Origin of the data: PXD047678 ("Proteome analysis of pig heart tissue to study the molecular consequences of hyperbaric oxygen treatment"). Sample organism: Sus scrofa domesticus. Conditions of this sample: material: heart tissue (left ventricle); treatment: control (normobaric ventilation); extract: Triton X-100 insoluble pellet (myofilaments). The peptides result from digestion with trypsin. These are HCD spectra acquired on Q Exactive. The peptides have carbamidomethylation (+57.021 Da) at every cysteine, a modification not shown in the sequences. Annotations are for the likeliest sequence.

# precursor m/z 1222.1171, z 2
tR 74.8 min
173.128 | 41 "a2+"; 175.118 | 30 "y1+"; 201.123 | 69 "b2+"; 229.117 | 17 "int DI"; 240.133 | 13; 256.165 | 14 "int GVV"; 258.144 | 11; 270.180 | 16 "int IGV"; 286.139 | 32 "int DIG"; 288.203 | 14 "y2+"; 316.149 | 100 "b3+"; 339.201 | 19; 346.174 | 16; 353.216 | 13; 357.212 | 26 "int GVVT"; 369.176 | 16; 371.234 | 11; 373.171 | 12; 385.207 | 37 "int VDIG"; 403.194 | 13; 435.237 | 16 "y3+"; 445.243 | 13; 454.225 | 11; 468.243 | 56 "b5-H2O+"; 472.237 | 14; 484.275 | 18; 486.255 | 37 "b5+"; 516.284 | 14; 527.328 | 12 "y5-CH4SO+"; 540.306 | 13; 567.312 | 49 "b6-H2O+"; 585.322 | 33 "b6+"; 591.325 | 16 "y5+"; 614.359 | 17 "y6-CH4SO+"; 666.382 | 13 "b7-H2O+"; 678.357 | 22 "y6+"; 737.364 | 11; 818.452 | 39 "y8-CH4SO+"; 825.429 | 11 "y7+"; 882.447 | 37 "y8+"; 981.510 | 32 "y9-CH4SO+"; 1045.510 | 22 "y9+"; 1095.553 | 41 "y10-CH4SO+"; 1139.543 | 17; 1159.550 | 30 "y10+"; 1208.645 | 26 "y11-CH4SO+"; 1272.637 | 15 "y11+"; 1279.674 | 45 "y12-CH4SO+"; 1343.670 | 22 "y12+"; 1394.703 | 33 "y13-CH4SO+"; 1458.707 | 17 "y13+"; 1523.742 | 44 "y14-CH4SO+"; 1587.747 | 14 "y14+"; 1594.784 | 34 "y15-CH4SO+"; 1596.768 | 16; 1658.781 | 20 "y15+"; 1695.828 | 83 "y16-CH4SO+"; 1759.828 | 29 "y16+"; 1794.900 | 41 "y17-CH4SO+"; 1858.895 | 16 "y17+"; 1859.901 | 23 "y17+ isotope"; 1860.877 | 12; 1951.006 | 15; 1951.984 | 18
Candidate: TVDIGVVTAEDALNYGFSGVM(+15.99)LR [confident, 99%]
Elemental formula: C107H171N27O36S | Theoretical neutral mass: 2442.2101 Da | Explained intensity: 82% | Bond coverage: 19 of 22 | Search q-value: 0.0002 | Order taken from the database: T1-V2, I4-G5, G19-V20